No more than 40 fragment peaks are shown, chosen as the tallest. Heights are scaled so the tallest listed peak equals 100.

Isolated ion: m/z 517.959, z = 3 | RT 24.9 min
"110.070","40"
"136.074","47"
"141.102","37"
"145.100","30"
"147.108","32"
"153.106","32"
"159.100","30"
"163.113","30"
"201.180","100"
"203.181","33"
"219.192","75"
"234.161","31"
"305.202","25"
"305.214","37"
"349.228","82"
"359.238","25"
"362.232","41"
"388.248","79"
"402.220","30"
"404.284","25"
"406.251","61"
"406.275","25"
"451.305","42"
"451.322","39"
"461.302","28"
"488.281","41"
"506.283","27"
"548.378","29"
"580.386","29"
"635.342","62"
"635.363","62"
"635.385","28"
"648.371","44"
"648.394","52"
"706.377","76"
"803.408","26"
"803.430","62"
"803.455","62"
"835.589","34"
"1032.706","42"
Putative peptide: (+304.21)-TIETPAFEALR
Match probability: 99%
Close rivals: n/a
Formula: C63[13C]7H114N17[15N]O21
Intensity explained: 24%
Measured neutral mass: 1550.855 Da
Order not fixed by the main ion series: I2-E3, A9-R11
Explained peaks:
359.238	y3
402.220	y7++
406.251	b1
488.281	y4
635.342	y5
648.394	b3
706.377	y6
803.430	y7

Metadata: The sample analysed here came from Arachis hypogaea. Experimental condition: run type: fraction series; material: shell; extract: high-pH reversed-phase peptide fraction; itraq channels: mixed treatment conditions. Digestion of the proteins employed trypsin. Acquisition instrument: TripleTOF 5600.